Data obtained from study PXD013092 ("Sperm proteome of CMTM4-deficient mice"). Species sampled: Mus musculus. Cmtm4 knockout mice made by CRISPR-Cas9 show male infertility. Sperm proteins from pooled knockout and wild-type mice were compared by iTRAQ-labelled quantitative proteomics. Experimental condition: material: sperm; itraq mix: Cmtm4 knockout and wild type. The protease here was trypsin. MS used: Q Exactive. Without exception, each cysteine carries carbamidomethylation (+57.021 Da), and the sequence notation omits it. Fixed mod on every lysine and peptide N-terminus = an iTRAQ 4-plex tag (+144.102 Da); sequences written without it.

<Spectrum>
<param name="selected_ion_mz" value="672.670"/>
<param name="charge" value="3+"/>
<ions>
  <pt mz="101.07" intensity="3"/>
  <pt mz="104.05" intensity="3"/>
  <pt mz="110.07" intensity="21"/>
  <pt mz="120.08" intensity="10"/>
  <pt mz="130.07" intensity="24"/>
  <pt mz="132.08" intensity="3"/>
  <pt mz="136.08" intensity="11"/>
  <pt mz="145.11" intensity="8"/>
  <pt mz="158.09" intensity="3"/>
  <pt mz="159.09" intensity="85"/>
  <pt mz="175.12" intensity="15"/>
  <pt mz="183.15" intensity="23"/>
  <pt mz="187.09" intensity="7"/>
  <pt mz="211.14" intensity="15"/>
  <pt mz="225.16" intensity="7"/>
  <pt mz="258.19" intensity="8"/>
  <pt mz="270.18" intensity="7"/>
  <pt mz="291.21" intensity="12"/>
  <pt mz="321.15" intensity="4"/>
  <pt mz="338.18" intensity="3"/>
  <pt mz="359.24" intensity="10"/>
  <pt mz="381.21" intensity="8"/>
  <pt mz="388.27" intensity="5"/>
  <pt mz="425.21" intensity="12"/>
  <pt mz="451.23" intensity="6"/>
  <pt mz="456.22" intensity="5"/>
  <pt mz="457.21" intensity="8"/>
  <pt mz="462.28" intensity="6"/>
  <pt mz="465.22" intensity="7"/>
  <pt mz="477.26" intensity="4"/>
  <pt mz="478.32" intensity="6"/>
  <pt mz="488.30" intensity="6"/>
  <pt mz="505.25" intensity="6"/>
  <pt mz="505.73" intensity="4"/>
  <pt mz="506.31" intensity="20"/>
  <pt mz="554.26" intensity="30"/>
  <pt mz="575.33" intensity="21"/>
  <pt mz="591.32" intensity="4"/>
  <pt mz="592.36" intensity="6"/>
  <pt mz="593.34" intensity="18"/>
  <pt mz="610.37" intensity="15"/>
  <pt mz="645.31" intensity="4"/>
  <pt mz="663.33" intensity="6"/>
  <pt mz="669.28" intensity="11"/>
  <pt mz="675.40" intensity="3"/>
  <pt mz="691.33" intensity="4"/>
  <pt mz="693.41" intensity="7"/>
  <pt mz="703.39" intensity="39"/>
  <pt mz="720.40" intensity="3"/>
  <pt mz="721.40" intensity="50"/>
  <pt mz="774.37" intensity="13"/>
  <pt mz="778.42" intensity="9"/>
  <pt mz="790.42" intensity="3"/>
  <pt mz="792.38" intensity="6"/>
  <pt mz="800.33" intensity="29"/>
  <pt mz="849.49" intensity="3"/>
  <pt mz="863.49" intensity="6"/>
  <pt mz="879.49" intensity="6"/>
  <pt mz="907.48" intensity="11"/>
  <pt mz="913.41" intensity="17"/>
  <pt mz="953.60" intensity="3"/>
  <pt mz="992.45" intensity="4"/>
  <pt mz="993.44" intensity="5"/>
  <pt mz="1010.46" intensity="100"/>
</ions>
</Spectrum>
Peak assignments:
m/z 175.12: y1 +R
m/z 338.18: y2 +Y
m/z 425.21: y3 +S
m/z 554.26: y4 +E
m/z 669.28: y5 +D
m/z 800.33: y6 +M
m/z 913.41: y7 +L
m/z 457.21: y7++
m/z 1010.46: y8 +P
m/z 505.73: y8++
m/z 258.19: b1 +I
m/z 359.24: b2 +T
m/z 506.31: b3 +F
m/z 593.34: b4 +S
m/z 721.40: b5 +Q
m/z 907.48: b6 +W
m/z 158.09: y1-NH3
m/z 321.15: y2-NH3
m/z 992.45: y8-H2O
m/z 993.44: y8-NH3
m/z 488.30: b3-H2O
m/z 575.33: b4-H2O
m/z 703.39: b5-H2O
m/z 478.32: a3
m/z 693.41: a5
m/z 879.49: a6
m/z 183.15: internal PL-CO
m/z 211.14: internal PL
m/z 101.07: immonium Q
m/z 104.05: immonium M
m/z 120.08: immonium F
m/z 136.08: immonium Y
m/z 159.09: immonium W
m/z 145.11: tag ion
Top candidate: ITFSQWVPLMDESYR
How sure: firm, 99%
Runners-up: -
Calculated mass: 2014.9944 Da
Backbone bonds with an ion: 14 of 14
Residues the ladder does not order: none